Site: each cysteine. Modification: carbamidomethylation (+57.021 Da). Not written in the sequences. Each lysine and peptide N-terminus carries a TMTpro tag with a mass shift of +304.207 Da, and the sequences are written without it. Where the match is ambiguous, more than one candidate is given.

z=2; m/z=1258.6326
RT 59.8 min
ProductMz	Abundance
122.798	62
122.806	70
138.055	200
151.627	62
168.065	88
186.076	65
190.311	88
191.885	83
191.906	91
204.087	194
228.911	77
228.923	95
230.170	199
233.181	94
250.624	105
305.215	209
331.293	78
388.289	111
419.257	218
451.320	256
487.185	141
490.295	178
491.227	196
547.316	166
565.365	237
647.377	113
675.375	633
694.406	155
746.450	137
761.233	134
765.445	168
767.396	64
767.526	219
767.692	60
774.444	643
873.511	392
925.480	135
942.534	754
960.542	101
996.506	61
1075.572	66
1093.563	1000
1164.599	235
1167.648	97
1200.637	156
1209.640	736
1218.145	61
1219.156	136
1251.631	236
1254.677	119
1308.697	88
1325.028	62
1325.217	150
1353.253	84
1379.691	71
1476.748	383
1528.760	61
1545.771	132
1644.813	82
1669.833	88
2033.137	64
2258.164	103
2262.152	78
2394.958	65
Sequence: NAGQVVS[Phospho]PQSAPACAENK
Confidence: secure, 99%
Modifications: phosphorylation on S7
Elemental formula: C90[13C]14H173N26[15N]4O37PS
Calculated mass: 2515.2387 Da
Mass error: +4.7 ppm
Bond coverage: 17 of 17
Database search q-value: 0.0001
Source protein: Sodium-driven chloride bicarbonate exchanger (Slc4a10, Q5DTL9)
Peak annotations: tag ion = 305.215, b1 = 419.257, y1 = 451.320, b2 = 490.295, b3 = 547.316, y2 = 565.365, a4 = 647.377, b4 = 675.375, y3 = 694.406, a5 = 746.450, y4 = 765.445, b5 = 774.444, b6 = 873.511, y5 = 925.480, b7-H3PO4 = 942.534, y6 = 996.506, y7 = 1093.563, y8 = 1164.599, b9-H3PO4 = 1167.648, parent-H3PO4^2 = 1209.640, y9 = 1251.631, b10-H3PO4 = 1254.677, y10 = 1379.691, y11 = 1476.748, y12-H3PO4 = 1545.771

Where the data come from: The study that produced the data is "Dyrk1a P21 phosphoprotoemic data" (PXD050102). The sample was obtained from Mus musculus. The sample: material: whole brain; time: postnatal day 21; extract: phosphopeptide immunoaffinity enrichment. The proteins had been digested by trypsin. Peptides were fragmented with HCD and the spectra were recorded on Orbitrap Fusion.